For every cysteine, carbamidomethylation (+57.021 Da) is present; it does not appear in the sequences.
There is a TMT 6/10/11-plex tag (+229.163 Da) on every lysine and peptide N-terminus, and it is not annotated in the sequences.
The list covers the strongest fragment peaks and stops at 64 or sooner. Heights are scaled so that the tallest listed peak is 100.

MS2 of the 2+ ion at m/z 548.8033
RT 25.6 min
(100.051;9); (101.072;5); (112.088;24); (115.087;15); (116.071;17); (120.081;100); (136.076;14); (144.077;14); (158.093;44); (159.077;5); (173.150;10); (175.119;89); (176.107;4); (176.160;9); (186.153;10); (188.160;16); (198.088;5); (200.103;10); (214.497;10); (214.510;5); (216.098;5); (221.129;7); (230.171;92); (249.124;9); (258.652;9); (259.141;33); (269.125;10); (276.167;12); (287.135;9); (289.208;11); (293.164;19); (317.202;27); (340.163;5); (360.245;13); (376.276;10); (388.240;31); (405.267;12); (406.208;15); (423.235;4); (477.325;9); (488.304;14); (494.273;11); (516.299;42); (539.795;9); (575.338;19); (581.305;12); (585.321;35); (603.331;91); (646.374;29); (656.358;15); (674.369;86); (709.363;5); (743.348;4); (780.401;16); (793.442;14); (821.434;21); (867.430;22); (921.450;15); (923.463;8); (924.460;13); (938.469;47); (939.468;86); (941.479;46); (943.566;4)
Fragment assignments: y1 (175.119) | y2 (276.167) | y3 (423.235) | y4 (494.273) | y5 (581.305) | y6 (709.363) | y7 (780.401) | b1 (317.202) | b2 (388.240) | b3 (516.299) | b4 (603.331) | b5 (674.369) | b6 (821.434) | y1-NH3 (158.093) | y2-NH3 (259.141) | y3-NH3 (406.208) | b4-H2O (585.321) | b5-H2O (656.358) | a1 (289.208) | a2 (360.245) | a3 (488.304) | a4 (575.338) | a5 (646.374) | a6 (793.442) | precursor-H2O 2+ (539.795) | SA internal (159.077) | QS-H2O internal (198.088) | AQ internal (200.103) | QS internal (216.098) | FT-CO internal (221.129) | FT internal (249.124) | AQS-H2O internal (269.125) | AQS internal (287.135) | imm(Q) (101.072) | imm(R-NH3) (112.088) | imm(F) (120.081) | whole tag (230.171)
First choice: SAQSAFTR [near certain]
Modifications: only the fixed ones; Elemental formula: C44[13C]4H78N13[15N]O15; Monoisotopic mass: 1095.5876 Da; Precursor mass error: +4.1 ppm; Share of listed intensity explained: 69%; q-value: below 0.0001; Source protein: Cardiomyopathy-associated protein 5 (Cmya5, Q70KF4); Location: 2182-2189; Taxon: Mus musculus; Observed mass: 1095.592 Da; Residues whose order the peaks leave open: none

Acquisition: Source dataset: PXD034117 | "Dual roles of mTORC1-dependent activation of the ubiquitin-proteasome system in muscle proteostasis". Sampled organism(s): Mus musculus. The sample: material: skeletal muscle. The enzyme used for digestion was trypsin. MS instrument: Q Exactive HF.